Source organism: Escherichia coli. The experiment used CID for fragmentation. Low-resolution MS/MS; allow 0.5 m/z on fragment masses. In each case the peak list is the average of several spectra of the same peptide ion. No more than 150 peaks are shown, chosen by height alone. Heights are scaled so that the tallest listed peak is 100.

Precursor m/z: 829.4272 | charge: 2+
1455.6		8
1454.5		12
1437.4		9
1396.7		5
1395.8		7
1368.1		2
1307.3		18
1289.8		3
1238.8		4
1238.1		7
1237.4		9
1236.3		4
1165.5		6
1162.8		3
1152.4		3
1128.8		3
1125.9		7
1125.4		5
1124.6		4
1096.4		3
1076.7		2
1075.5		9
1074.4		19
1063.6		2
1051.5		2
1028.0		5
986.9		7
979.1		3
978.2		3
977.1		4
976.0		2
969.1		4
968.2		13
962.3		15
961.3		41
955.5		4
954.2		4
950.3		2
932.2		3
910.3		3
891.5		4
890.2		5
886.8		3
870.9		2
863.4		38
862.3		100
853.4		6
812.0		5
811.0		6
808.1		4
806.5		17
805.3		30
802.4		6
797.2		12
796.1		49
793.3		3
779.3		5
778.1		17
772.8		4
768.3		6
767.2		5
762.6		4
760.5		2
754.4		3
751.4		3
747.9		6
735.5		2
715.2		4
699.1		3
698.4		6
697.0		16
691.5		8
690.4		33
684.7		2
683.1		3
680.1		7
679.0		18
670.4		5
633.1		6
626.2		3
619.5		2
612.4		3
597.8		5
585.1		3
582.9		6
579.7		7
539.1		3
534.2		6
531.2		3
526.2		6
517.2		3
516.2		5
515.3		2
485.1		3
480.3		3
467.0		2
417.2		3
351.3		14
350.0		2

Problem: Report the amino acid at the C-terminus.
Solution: K, that is, lysine.

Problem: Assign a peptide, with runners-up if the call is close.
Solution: YVSAYLVGDPLEFGK
Posterior probability: 0.99

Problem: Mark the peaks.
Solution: 862.3 (y8), 796.1 (b7), 961.3 (y9), 863.4 (y8 iso1), 690.4 (y6), 805.3 (y7), 1074.4 (y10), 679.0 (b6-H2O), 1307.3 (b12), 778.1 (b7-H2O), 697.0 (b6), 962.3 (y9 iso1), 351.3 (y3), 968.2 (b9), 797.2 (b7 iso1), 1454.5 (b13), 1237.4 (y11), 1075.5 (y10 iso1), 691.5 (y6 iso1), 1455.6 (b13 iso1), 680.1 (b6-H2O iso1), 853.4 (b8), 969.1 (b9 iso1), 350.0 (b3), 950.3 (b9-H2O)